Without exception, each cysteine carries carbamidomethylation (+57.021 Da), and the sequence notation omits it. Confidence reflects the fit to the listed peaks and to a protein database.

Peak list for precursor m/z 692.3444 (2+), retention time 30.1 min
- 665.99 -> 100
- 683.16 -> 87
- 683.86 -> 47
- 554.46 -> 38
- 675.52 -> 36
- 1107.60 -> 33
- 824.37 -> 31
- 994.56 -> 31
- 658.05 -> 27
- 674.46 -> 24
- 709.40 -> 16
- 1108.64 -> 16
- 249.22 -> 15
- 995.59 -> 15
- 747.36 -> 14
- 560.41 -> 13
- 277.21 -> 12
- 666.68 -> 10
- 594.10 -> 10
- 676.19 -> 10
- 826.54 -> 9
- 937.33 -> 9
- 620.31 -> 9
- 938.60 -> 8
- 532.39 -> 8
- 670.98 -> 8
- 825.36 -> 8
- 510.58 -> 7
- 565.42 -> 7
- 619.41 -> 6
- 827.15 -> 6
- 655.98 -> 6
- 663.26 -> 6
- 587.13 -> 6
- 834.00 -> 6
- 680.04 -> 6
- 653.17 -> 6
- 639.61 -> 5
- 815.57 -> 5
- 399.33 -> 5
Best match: YLLGLDN[Deamidated]GGTMTK, probability 0.95
Modifications: deamidation on N7 | Chemical formula: C60H98N14O21S | Calculated monoisotopic mass: 1382.6752 Da | Matched intensity: 50% | Bonds covered: 4 of 12 | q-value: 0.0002 | Protein match: Carbohydrate kinase (B2M23_20665, A0AAC9QXZ4) | Location: 4-16 | Observed mass: 1382.674 Da | Stretches of unproven order: Y1-L2, G4-L5, N7-K13
What each peak is:
- 665.99 -> 100 <?>
- 683.16 -> 87 <precursor-18^2+>
- 683.86 -> 47 <?>
- 554.46 -> 38 <y11^2+>
- 675.52 -> 36 <b6>
- 1107.60 -> 33 <y11>
- 824.37 -> 31 <y8>
- 994.56 -> 31 <y10>
- 658.05 -> 27 <?>
- 674.46 -> 24 <?>
- 709.40 -> 16 <y7>
- 1108.64 -> 16 <y11 isotope>
- 249.22 -> 15 <a2>
- 995.59 -> 15 <y10 isotope>
- 747.36 -> 14 <?>
- 560.41 -> 13 <b5>
- 277.21 -> 12 <b2>
- 666.68 -> 10 <?>
- 594.10 -> 10 <?>
- 676.19 -> 10 <?>
- 826.54 -> 9 <?>
- 937.33 -> 9 <?>
- 620.31 -> 9 <?>
- 938.60 -> 8 <?>
- 532.39 -> 8 <a5>
- 670.98 -> 8 <?>
- 825.36 -> 8 <y8 isotope>
- 510.58 -> 7 <?>
- 565.42 -> 7 <?>
- 619.41 -> 6 <?>
- 827.15 -> 6 <?>
- 655.98 -> 6 <?>
- 663.26 -> 6 <?>
- 587.13 -> 6 <?>
- 834.00 -> 6 <?>
- 680.04 -> 6 <?>
- 653.17 -> 6 <?>
- 639.61 -> 5 <?>
- 815.57 -> 5 <?>
- 399.33 -> 5 <?>

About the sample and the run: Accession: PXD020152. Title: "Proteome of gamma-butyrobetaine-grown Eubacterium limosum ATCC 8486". Source organism: Eubacterium limosum. Recorded for this sample: strain: ATCC 8486; genome: CP019962.1; material: cells; treatment: gamma-butyrobetaine as growth substrate; dose: 50 mM; medium: defined anaerobic low salt medium. Protease: trypsin. Recorded on Orbitrap Fusion. Fragments were measured at unit resolution, so match them within 0.5 m/z.